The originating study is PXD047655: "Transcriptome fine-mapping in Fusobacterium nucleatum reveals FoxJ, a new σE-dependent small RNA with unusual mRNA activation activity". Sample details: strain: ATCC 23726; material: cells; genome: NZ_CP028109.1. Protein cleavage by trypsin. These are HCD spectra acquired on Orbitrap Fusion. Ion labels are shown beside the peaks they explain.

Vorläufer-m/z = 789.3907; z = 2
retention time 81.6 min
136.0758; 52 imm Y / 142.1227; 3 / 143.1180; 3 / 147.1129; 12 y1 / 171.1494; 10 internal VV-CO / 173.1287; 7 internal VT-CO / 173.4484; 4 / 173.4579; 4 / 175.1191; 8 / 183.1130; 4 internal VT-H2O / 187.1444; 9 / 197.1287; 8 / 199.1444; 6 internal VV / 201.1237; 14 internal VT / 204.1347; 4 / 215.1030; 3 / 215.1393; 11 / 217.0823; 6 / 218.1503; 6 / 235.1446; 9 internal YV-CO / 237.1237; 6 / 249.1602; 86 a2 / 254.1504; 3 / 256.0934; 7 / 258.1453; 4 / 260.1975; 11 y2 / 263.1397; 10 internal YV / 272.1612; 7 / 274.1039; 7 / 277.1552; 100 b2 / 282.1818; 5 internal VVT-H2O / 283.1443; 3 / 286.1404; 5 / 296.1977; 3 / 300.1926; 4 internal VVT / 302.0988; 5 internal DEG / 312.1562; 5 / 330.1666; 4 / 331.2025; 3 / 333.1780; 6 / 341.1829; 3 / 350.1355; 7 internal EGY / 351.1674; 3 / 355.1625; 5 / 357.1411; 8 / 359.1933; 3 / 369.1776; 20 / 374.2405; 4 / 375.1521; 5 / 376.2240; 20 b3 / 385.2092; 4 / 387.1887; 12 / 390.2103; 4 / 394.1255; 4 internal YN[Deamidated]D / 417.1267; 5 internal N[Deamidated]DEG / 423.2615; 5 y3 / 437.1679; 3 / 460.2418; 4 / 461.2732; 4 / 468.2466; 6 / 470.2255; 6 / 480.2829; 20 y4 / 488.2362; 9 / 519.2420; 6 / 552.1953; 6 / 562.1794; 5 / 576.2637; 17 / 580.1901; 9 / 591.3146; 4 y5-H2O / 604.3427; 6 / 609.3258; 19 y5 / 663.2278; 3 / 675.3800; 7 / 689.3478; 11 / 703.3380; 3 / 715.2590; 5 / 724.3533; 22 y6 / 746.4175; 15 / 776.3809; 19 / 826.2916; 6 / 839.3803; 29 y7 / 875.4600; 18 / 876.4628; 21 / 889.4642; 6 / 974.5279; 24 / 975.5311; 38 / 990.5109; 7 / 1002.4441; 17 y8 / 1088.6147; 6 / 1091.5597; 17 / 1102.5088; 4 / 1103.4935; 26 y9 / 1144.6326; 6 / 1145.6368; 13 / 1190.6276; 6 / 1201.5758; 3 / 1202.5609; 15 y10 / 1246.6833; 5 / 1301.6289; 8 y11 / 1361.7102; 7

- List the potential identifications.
  IYVVTYN[Deamidated]DEGYIK [very strong]

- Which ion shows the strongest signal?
  The peak at m/z 277.1552 is the ion b2, which here means the first 2 residues (IY), charge 1+.